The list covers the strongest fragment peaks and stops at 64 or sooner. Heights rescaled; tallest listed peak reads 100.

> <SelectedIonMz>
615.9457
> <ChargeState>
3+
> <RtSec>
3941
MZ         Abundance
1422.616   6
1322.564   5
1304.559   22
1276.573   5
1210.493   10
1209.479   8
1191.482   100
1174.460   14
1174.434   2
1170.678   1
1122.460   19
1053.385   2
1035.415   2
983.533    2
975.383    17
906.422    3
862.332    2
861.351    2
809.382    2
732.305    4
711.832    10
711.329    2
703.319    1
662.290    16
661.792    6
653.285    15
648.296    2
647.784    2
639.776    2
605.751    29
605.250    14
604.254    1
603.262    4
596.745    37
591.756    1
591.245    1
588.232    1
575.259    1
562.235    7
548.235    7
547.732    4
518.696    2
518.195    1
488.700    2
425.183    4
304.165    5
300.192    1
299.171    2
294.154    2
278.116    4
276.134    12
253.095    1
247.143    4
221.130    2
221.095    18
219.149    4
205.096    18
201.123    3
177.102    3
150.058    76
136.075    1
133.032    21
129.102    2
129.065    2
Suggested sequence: GVHDGHEENFSIVFGAM (confident, 99%)
PTMs: none
Precursor error: +0.0 ppm
Backbone bonds with an ion: 13 of 16
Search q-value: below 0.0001
From protein: Vacuolar proton pump subunit B (SMACR_06242, A0A8S8ZRD6)
Location: 193-209
Species: Sordaria macrospora
Neutral mass: 1844.815 Da
Peptide ends: one end was not made by the enzyme
Residues whose order the peaks leave open: G1-H3, G5-H6
Matched peaks: 129.065 GA internal, 129.102 a2, 150.058 y1, 201.123 SI internal, 205.096 b4(2+), 219.149 VF-CO internal, 221.095 y2, 247.143 VF internal, 253.095 HD internal, 276.134 FGA internal, 278.116 y3, 294.154 b3, 300.192 SIV internal, 304.165 VFG internal, 425.183 y4, 596.745 b11-NH3(2+), 603.262 b6, 605.250 b11(2+), 653.285 b12-NH3(2+), 661.792 b12(2+), 711.329 b13(2+), 732.305 b7, 861.351 b8, 975.383 b9, 1122.460 b10, 1191.482 b11-H2O, 1209.479 b11, 1304.559 b12-H2O, 1322.564 b12

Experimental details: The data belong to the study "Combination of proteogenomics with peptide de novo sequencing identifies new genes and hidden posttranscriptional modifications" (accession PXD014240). Organism of origin: Sordaria macrospora. Conditions of this sample: strain: R19027 (wild type); genotype: wild type; genome: PRJNA391581; material: mycelium; time: 7 days; medium: BMM liquid medium; method: trypsin digestion, pH 8. Cleaved with trypsin.